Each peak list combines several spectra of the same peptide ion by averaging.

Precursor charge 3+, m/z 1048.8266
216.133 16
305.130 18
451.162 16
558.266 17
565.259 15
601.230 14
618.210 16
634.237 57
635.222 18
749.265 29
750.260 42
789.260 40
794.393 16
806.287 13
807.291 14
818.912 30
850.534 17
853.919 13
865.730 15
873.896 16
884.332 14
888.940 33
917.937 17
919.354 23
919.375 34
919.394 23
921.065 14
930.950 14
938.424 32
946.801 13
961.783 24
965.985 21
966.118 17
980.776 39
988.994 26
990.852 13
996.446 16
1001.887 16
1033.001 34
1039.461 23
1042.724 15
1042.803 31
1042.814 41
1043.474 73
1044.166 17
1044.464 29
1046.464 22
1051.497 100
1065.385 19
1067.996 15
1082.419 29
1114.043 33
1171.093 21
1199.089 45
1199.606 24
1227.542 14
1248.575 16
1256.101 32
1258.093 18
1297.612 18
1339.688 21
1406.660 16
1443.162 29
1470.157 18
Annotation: 565.259 -> y5; 634.237 -> b6; 749.265 -> b7; 789.260 -> b8-NH3; 806.287 -> b8; 807.291 -> b8 iso1; 888.940 -> y17^2; 919.375 -> b9; 1042.814 -> precursor-H2O^3; 1082.419 -> b10; 1256.101 -> y24^2
Proposed peptides:
- DFADNAN(+0.98)GLYSAQAAPKPPAAMYTITEGMK: 55%

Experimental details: Source organism: Zea mays. Tandem mass spectra were obtained by CID.